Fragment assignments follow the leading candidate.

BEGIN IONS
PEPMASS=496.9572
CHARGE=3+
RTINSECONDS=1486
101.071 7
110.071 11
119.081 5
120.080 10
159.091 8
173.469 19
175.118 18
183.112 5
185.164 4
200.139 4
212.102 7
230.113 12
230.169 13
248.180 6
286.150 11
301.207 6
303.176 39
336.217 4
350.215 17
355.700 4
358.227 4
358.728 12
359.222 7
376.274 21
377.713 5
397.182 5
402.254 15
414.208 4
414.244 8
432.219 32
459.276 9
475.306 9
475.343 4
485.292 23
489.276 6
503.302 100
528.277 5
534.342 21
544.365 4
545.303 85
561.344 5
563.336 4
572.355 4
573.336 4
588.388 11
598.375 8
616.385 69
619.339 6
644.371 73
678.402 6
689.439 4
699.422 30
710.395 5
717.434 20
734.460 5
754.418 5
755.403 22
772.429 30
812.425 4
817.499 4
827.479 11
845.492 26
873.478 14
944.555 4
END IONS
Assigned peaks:
y1 +R	175.12
y2 +Q	303.18
y3 +E	432.22
y4 +L	545.30
y5 +V	644.37
y6 +Q	772.43
y7 +T	873.48
b1 +[TMT6plex]-A	301.21
b2 +T	402.25
b3 +T	503.30
b4 +L	616.39
b5 +T	717.43
b6 +Q	845.49
b7 +V	944.56
y2-NH3	286.15
y3-H2O	414.21
y4-NH3	528.28
y6-H2O	754.42
y6-NH3	755.40
y6-H2O++	377.71
b3-H2O	485.29
b4-H2O	598.38
b5-H2O	699.42
b6-H2O	827.48
a3	475.31
a4	588.39
a5	689.44
a6	817.50
internal TQ-H2O	212.10
internal TQ	230.11
Q immonium	101.07
tag ion	230.17
Rank 1: [TMT6plex]-ATTLTQVLEQR (prob. 99%)
Modifications: a TMT 6/10/11-plex tag on the N-terminus
Molecular formula: C61[13C]4H114N17[15N]O21
Calculated mass: 1487.8510 Da
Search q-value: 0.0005
Protein match: Tr-type G domain-containing protein (CTHT_0037850, G0S877)
Location: 354-364

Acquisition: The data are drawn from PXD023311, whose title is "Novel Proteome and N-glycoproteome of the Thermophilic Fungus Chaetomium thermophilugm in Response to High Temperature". Species: Thermochaetoides thermophila. Recorded for this sample: strain: CGMCC 3.17990; material: mycelium; medium: CCM medium; time: 3 days growth; temperature: 30, 50 and 55 °C mixed in one TMT set; fraction: 14. Cleavage enzyme: trypsin. Mass spectrometer: Q Exactive Plus. Fragmentation method: HCD.